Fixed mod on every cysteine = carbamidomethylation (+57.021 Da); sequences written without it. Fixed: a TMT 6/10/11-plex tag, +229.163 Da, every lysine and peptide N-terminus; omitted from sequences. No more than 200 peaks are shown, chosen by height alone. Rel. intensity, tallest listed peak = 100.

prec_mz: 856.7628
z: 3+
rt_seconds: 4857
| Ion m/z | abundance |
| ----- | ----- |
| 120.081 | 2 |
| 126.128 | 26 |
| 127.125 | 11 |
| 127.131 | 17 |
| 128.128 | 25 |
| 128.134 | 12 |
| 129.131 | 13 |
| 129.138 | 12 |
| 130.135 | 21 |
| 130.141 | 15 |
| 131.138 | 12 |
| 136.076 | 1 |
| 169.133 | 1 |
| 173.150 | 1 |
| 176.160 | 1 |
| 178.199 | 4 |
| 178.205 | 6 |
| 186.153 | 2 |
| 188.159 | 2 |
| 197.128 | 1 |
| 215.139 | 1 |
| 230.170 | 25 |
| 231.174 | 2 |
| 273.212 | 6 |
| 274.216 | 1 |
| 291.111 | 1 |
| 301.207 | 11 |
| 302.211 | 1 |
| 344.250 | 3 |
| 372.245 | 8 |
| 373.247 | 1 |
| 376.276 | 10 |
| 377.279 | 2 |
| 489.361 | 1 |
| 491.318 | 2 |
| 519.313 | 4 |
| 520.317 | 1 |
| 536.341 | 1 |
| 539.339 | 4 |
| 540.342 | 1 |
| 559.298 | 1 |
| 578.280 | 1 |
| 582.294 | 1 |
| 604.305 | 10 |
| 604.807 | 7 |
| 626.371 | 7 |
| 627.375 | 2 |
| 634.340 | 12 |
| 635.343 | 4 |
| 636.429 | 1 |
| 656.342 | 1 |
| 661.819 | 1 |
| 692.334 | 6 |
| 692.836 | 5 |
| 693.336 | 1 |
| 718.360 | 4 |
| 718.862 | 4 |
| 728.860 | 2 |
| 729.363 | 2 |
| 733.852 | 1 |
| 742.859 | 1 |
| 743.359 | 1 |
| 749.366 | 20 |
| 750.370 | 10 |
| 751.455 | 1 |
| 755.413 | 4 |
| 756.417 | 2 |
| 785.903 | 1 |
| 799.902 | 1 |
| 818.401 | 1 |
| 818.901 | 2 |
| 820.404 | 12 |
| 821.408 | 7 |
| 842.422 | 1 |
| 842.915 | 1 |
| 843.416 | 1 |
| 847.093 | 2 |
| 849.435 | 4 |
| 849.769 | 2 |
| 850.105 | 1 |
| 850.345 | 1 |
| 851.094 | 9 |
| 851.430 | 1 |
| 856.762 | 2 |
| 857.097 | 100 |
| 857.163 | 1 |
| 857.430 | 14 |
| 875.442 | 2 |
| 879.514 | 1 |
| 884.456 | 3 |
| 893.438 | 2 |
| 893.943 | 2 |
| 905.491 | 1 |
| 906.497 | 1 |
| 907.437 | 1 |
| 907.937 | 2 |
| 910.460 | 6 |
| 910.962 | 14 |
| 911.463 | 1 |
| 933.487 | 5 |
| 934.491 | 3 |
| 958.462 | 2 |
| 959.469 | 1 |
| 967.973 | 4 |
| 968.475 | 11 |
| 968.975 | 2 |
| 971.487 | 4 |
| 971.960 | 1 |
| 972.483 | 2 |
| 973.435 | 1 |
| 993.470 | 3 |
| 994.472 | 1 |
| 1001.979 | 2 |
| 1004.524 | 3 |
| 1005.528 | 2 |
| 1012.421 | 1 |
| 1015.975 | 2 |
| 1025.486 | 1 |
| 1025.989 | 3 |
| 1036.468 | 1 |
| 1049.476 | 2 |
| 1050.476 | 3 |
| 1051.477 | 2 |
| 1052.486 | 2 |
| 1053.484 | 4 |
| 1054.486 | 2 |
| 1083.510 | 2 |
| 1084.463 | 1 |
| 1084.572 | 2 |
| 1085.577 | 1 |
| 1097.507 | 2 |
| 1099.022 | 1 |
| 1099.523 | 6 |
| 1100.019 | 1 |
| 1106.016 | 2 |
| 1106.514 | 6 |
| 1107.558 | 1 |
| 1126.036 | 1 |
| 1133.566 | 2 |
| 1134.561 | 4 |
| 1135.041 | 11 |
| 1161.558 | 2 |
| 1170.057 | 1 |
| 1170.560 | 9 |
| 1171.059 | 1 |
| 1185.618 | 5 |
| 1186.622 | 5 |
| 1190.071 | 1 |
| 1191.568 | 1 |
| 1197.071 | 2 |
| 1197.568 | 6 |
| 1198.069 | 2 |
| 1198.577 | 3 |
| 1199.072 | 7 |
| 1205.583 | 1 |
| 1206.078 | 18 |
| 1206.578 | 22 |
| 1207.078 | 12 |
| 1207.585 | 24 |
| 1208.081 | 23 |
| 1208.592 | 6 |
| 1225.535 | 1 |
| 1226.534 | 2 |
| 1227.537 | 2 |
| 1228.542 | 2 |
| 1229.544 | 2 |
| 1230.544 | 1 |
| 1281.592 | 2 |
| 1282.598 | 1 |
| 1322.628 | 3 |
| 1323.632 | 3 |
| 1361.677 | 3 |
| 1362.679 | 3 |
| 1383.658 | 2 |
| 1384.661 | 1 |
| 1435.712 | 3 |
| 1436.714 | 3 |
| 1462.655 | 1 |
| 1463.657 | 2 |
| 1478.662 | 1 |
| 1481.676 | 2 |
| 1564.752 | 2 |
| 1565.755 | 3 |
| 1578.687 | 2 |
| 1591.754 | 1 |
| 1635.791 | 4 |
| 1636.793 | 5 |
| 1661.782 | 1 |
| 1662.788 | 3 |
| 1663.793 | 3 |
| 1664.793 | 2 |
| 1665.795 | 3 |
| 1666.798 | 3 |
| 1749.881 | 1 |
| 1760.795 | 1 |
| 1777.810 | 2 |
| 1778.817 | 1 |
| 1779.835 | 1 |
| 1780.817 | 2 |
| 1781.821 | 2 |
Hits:
1) AAFDDAIAELDTLSEESYK and a sodium ion in place of a proton (+21.982 Da), position not fixed by the fragments	90%
From protein: 14-3-3 protein epsilon (Ywhae, P62259)
Organism: Mus musculus
Neutral mass: 2567.267 Da
Peaks accounted for: 126.13: tag reporter, 128.13: tag reporter, 230.17: cleaved tag, 130.14: tag reporter, 749.37: b5, 127.13: tag reporter, 130.14: tag reporter, 129.13: tag reporter, 634.34: b4, 129.14: tag reporter, 131.14: tag reporter, 820.40: b6, 128.13: tag reporter, 301.21: b1, 127.13: tag reporter, 376.28: y1, 750.37: b5 M+1, 851.09: p-NH3(3+), 372.25: b2, 626.37: y3, 821.41: b6 M+1, 910.46: y14(2+), 273.21: a1, 1636.79: y12 M+1, 1185.62: y8, 1186.62: y8 M+1, 933.49: b7, 718.36: y10(2+), 971.49: y6, 635.34: b4 M+1, 755.41: y4, 1635.79: y12, 718.86: y10(2+) M+1, 539.34: y2, 967.97: y15(2+), 519.31: b3, 1323.63: y9 M+1, 344.25: a2, 1322.63: y9, 1025.99: y16(2+) M+1, 1435.71: y10, 1436.71: y10 M+1, 934.49: b7 M+1, 1004.52: b8, 1565.76: y11 M+1, 884.46: y5, 1005.53: b8 M+1, 1133.57: b9, 756.42: y4 M+1, 231.17: cleaved tag M+1, 120.08: F immonium, 972.48: y6 M+1, 627.38: y3 M+1, 818.90: y12(2+) M+1, 1084.57: y7, 377.28: y1 M+1, 1564.75: y11, 1383.66: b11, 491.32: a3, 856.76: p(3+), 1384.66: b11 M+1, 1025.49: y16(2+), 373.25: b2 M+1, 302.21: b1 M+1, 1099.02: y17(2+), 905.49: a7, 818.40: y12(2+), 851.43: p-NH3(3+) M+1, 540.34: y2 M+1, 520.32: b3 M+1, 1126.04: y18-NH3(2+), 136.08: Y immonium, 661.82: y9(2+), 274.22: a1 M+1, 906.50: a7 M+1, 1085.58: y7 M+1

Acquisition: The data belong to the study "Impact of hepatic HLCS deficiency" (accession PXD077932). The sample is from Mus musculus. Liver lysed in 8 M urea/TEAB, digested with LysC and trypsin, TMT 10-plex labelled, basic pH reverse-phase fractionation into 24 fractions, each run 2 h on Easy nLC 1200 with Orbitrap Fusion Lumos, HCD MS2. Conditions of this sample: run type: fraction series; material: liver; genotype: Hlcs floxed; time: 24 h fasted; tmt mix: eGFP-injected control and iCre-injected Hlcs liver knockout; fraction: 16. Proteins were cut into peptides with trypsin. Data were collected with HCD fragmentation on Orbitrap Fusion Lumos.